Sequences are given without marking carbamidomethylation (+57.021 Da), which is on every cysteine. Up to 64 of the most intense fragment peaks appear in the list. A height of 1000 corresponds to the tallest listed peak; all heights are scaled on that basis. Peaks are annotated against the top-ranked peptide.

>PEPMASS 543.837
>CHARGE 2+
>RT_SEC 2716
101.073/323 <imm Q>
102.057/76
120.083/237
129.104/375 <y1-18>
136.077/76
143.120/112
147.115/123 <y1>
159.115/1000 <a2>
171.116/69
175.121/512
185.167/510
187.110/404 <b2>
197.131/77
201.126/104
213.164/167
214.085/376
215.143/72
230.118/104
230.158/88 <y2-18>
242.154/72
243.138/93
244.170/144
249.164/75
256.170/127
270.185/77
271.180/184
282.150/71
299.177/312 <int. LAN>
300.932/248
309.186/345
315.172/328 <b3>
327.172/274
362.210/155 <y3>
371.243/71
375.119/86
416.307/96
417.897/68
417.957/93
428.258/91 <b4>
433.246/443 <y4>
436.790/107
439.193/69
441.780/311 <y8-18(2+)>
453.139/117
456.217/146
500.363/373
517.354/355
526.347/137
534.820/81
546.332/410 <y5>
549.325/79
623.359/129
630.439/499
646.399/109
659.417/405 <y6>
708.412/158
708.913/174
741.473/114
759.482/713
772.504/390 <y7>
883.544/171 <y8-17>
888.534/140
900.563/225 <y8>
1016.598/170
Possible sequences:
#1 SVQLLLANTK [0.99]
Molecular formula: C48H87N13O15
Observed mass: 1085.659 Da

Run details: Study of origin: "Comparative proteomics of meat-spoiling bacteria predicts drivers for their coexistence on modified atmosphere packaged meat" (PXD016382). Recorded for this sample: material: bacterial cells; medium: meat simulation medium; time: exponential growth phase. Proteins were digested with trypsin. Instrument and fragmentation method: Q Exactive HF-X, HCD.